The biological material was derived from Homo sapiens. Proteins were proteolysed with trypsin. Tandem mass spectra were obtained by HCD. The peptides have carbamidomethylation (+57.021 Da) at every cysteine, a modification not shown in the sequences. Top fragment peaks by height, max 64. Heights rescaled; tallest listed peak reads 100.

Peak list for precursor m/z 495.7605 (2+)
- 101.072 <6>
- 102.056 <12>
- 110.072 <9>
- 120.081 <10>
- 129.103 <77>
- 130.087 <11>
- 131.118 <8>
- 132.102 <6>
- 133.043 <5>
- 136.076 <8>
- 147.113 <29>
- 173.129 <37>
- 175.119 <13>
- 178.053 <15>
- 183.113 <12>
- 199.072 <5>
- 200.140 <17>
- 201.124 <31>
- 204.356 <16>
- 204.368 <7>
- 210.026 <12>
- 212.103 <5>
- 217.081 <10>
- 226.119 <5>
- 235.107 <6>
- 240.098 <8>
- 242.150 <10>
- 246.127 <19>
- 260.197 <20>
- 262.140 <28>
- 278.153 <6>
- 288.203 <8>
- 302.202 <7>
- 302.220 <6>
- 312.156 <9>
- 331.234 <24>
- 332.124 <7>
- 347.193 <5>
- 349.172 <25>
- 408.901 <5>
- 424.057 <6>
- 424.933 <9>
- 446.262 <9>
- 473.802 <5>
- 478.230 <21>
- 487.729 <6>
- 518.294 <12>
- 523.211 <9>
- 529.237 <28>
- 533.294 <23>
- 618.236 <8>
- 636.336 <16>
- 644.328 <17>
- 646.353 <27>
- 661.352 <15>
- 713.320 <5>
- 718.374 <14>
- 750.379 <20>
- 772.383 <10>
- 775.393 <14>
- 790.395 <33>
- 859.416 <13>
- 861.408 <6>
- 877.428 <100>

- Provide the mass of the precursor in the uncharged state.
  Multiplying (m/z − 1.00728) by 2 gives a neutral mass of 989.506 Da.

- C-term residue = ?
  The residue is leucine or isoleucine (L/I).

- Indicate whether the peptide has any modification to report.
  None to report.

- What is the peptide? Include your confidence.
  ISEQSDAKL
ID confidence: secure
Other candidates: nothing close

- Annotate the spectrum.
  {"Q immonium": 101.072, "E immonium": 102.056, "y1": 132.102, "a2": 173.129, "b2-H2O": 183.113, "b2": 201.124, "y2": 260.197, "b3-H2O": 312.156, "y3": 331.234, "y4": 446.262, "y5": 533.294, "y6-NH3": 644.328, "y6": 661.352, "y7-H2O": 772.383, "y7": 790.395, "b8": 859.416, "y8": 877.428}